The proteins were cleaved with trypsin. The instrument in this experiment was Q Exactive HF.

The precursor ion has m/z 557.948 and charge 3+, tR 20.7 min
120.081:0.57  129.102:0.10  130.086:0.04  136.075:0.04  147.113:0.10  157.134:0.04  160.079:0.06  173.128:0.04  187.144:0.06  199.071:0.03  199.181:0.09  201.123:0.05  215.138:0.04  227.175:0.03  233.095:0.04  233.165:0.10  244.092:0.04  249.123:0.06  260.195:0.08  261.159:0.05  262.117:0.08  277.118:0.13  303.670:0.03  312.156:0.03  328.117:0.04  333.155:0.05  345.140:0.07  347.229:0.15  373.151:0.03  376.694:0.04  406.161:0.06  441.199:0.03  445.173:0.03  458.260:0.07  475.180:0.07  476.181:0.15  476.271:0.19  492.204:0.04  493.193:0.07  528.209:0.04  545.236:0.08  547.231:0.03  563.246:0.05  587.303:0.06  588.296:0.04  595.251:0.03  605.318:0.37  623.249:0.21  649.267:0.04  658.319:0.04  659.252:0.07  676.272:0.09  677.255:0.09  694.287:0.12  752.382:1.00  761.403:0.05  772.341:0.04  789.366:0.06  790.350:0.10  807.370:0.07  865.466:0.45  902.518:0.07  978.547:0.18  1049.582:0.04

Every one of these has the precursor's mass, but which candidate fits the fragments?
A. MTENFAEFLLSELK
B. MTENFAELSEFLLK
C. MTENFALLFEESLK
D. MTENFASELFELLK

Selected: C, MTENFALLFEESLK.

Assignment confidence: confident, 99%
Assigned peaks:
* 147.113 = y1
* 260.195 = y2
* 347.229 = y3
* 476.271 = y4
* 605.318 = y5
* 752.382 = y6
* 376.694 = y6²⁺
* 865.466 = y7
* 978.547 = y8
* 1049.582 = y9
* 233.095 = b2
* 476.181 = b4
* 623.249 = b5
* 694.287 = b6
* 807.370 = b7
* 129.102 = y1-H2O
* 130.086 = y1-NH3
* 458.260 = y4-H2O
* 587.303 = y5-H2O
* 676.272 = b6-H2O
* 677.255 = b6-NH3
* 789.366 = b7-H2O
* 790.350 = b7-NH3
* 595.251 = a5
* 173.128 = int. SL-CO
* 199.181 = int. LL-CO
* 201.123 = int. SL
* 227.175 = int. LL
* 233.165 = int. LF-CO
* 244.092 = int. EN
* 249.123 = int. FE-CO
* 261.159 = int. LF
* 262.117 = int. NF
* 277.118 = int. FE
* 333.155 = int. NFA
* 345.140 = int. TEN
* 406.161 = int. FEE
* 493.193 = int. FEES
* 120.081 = Imm-F